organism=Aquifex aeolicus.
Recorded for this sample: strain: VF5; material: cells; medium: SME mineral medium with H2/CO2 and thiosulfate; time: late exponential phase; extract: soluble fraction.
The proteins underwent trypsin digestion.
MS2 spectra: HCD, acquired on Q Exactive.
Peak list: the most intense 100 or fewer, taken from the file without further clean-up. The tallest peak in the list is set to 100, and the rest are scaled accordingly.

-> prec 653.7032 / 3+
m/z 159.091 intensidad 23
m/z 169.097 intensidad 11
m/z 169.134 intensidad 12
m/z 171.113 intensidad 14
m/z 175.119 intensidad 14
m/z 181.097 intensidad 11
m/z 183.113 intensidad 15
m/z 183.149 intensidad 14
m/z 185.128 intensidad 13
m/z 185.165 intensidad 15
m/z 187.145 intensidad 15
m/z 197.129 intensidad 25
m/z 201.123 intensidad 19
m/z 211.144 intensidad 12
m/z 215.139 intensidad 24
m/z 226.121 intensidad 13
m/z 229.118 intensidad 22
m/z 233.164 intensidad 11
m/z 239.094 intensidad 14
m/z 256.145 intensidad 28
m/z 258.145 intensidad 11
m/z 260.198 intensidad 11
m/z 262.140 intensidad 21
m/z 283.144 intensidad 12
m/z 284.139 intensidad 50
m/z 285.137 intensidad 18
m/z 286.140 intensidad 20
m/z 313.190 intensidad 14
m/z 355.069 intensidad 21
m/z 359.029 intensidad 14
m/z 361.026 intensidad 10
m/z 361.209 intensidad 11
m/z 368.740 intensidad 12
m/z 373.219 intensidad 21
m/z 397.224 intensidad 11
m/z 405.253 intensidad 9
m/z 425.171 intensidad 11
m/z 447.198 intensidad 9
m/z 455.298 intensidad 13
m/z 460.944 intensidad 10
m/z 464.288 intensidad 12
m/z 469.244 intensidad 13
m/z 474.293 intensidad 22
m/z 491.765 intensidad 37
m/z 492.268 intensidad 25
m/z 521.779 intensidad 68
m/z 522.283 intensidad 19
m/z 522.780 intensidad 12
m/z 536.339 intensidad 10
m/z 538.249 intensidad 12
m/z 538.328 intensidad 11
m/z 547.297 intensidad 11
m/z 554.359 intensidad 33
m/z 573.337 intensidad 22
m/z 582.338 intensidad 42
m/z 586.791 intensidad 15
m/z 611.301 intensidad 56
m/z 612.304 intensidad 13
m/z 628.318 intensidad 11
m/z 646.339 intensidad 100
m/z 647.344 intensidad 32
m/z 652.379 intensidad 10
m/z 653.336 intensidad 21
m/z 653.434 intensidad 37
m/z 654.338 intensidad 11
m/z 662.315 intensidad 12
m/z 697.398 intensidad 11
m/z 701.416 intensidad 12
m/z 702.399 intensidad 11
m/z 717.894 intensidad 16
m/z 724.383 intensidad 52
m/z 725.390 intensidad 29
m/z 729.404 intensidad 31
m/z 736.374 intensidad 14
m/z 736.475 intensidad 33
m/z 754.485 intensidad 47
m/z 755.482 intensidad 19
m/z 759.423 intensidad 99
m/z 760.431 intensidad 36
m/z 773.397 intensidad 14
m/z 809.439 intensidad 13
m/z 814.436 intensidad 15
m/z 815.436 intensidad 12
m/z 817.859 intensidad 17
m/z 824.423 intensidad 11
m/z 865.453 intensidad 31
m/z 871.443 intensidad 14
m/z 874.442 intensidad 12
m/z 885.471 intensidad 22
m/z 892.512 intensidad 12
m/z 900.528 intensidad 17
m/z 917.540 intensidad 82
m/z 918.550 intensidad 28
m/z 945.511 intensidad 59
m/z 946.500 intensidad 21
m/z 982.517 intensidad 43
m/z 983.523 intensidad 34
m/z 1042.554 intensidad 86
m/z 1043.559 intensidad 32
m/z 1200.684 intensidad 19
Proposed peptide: KLNVVVTYPWIGDLVDK 99%
Modifications: none
Calculated monoisotopic mass: 1958.0877 Da
Precursor error: +0.0 ppm
Intensity explained: 42%
Bonds covered: 10 of 16
Identified fragments: 159.091 (immonium W), 262.140 (y_2), 286.140 (internal IGD), 361.209 (y_3), 368.740 (b_7-H2O 2+), 397.224 (internal PWI), 455.298 (b_4), 474.293 (y_4), 521.779 (y_9 2+), 522.283 (y_9 2+ isotope), 522.780 (y_9 2+ 2nd isotope), 554.359 (b_5), 628.318 (y_6-H2O), 646.339 (y_6), 647.344 (y_6 isotope), 736.475 (b_7-H2O), 754.485 (b_7), 755.482 (b_7 isotope), 759.423 (y_7), 760.431 (y_7 isotope), 900.528 (b_8-NH3), 917.540 (b_8), 918.550 (b_8 isotope), 945.511 (y_8), 1042.554 (y_9), 1043.559 (y_9 isotope), 1200.684 (b_10)